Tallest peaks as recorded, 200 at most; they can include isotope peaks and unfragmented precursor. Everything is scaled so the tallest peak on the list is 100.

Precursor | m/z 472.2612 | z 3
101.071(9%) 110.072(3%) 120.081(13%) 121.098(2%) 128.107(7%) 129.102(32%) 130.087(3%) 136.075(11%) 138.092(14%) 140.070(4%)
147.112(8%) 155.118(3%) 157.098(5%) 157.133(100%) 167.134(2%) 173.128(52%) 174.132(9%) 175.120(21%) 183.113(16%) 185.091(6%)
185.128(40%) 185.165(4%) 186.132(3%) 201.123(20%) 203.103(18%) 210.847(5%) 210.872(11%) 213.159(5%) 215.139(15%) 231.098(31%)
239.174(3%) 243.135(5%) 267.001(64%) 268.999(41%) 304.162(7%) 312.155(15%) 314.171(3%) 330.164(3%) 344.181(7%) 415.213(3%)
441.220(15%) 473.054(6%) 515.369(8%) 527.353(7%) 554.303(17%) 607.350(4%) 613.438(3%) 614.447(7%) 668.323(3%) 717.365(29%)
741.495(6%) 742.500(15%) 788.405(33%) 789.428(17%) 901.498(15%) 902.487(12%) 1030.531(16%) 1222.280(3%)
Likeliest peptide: ALVTELAYLHER, 0.99
Mods: none | Calculated monoisotopic mass: 1413.7616 Da | Share of listed intensity explained: 40% | Cleavages seen: 9 of 11 | Protein match: Adenylosuccinate synthetase (purA, P29726) | Position in protein: 78-89 | Residues whose order the peaks leave open: A1-L2, V3-T4
Fragment ions: 110.072 -> immonium H | 136.075 -> immonium Y | 157.133 -> a2 | 175.120 -> y1 | 185.128 -> b2 | 186.132 -> b2+i | 304.162 -> y2 | 312.155 -> VTE-H2O internal | 314.171 -> ELA internal | 330.164 -> VTE internal | 344.181 -> TEL internal | 441.220 -> y3 | 554.303 -> y4 | 717.365 -> y5 | 788.405 -> y6 | 901.498 -> y7 | 1030.531 -> y8

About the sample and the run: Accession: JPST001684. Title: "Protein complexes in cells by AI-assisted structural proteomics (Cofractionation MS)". In terms of species, the sample is from Bacillus subtilis subsp. subtilis str. 168. The sample: strain: 168. For digestion, trypsin was used. Data were collected on Q Exactive.